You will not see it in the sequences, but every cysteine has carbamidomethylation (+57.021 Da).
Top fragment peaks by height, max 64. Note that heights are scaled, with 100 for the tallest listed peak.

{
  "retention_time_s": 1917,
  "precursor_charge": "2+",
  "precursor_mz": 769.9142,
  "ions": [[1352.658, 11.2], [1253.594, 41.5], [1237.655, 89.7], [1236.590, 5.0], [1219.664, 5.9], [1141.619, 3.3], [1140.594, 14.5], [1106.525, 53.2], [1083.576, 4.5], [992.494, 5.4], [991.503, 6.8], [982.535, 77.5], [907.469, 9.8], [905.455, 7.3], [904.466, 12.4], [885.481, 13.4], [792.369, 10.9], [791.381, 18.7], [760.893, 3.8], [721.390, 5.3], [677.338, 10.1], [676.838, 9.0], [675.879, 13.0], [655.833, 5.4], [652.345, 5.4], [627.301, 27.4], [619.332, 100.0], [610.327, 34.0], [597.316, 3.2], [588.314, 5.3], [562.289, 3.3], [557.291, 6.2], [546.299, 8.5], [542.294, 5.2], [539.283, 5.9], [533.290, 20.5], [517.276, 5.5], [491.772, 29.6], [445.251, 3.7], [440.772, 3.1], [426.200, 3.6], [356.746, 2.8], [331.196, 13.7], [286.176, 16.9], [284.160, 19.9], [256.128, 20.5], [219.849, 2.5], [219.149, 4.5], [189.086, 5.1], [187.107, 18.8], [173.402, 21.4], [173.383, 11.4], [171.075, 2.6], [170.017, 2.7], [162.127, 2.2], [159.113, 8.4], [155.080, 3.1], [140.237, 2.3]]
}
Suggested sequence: STIPGTPPTVAWPSK, probability 0.99
Modifications: none; Chemical formula: C71H111N17O21; Theoretical neutral mass: 1537.8140 Da; Explained intensity: 57%; Bond coverage: 9 of 14; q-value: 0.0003; From protein: D-alanyl-D-alanine carboxypeptidase (FEAC_08450, A0A0D8FWD0); Species: Ferrimicrobium acidiphilum; Termini: one end was not made by the enzyme; Stretches of unproven order: S1-T2, P8-V10, P13-K15
Assigned peaks: 331.196 y3, 517.276 y4, 588.314 y5, 885.481 y8, 982.535 y9, 491.772 y9²⁺, 1083.576 y10, 542.294 y10²⁺, 1140.594 y11, 1237.655 y12, 619.332 y12²⁺, 675.879 y13²⁺, 189.086 b2, 557.291 b6, 533.290 y10-H2O²⁺, 562.289 y11-NH3²⁺, 610.327 y12-H2O²⁺, 171.075 b2-H2O, 284.160 b3-H2O, 539.283 b6-H2O, 155.080 int. PG, 256.128 int. PGT, 652.345 int. PPTVAW

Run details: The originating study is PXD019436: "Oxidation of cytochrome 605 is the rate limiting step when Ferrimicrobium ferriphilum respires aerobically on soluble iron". Material from Ferrimicrobium acidiphilum DSM 19497 was analysed. Conditions of this sample: run type: fraction series; strain: DSM 19497; material: cells; fraction: basic reverse phase fraction 10. Proteins were subjected to digestion with trypsin. Setup: Orbitrap Fusion, HCD.